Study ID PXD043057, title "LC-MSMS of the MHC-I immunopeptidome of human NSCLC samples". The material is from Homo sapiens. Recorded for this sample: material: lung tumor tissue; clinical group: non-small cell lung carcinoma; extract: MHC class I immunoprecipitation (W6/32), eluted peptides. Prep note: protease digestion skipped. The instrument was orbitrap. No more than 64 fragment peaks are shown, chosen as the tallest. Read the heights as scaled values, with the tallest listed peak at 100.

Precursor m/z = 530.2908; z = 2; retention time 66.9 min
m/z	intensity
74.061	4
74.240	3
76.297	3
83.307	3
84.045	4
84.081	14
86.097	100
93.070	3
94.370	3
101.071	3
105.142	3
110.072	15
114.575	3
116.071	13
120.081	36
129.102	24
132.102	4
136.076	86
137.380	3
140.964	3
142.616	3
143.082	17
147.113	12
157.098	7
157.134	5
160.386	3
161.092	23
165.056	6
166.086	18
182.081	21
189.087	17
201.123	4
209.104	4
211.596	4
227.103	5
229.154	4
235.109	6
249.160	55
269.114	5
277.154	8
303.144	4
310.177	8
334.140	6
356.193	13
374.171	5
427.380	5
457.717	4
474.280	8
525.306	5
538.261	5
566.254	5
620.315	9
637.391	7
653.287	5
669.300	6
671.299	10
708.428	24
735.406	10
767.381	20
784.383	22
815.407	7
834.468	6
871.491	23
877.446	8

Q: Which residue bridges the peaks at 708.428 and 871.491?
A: The residue mass of tyrosine (Y) is 163.063, which matches the gap of 163.063.

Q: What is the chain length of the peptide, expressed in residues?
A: 9 amino acid residues.

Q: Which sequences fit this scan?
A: STYALTLYK, probability 99%

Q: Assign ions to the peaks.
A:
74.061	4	immonium T
74.240	3	unknown
76.297	3	unknown
83.307	3	unknown
84.045	4	unknown
84.081	14	immonium K-NH3
86.097	100	immonium L/I
93.070	3	unknown
94.370	3	unknown
101.071	3	unknown
105.142	3	unknown
110.072	15	unknown
114.575	3	unknown
116.071	13	unknown
120.081	36	unknown
129.102	24	y1-H2O
132.102	4	unknown
136.076	86	immonium Y
137.380	3	unknown
140.964	3	unknown
142.616	3	unknown
143.082	17	unknown
147.113	12	y1
157.098	7	unknown
157.134	5	unknown
160.386	3	unknown
161.092	23	a2
165.056	6	unknown
166.086	18	unknown
182.081	21	unknown
189.087	17	b2
201.123	4	unknown
209.104	4	unknown
211.596	4	unknown
227.103	5	unknown
229.154	4	unknown
235.109	6	unknown
249.160	55	unknown
269.114	5	unknown
277.154	8	unknown
303.144	4	unknown
310.177	8	y2
334.140	6	b3-H2O
356.193	13	unknown
374.171	5	unknown
427.380	5	unknown
457.717	4	unknown
474.280	8	unknown
525.306	5	unknown
538.261	5	unknown
566.254	5	unknown
620.315	9	unknown
637.391	7	y5
653.287	5	unknown
669.300	6	unknown
671.299	10	unknown
708.428	24	y6
735.406	10	unknown
767.381	20	unknown
784.383	22	unknown
815.407	7	unknown
834.468	6	unknown
871.491	23	y7
877.446	8	unknown

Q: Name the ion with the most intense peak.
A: The ion at m/z 86.097 is immonium L/I, corresponding to the immonium ion of leucine or isoleucine.

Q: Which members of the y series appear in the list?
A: y1, y2, y5, y6 and y7.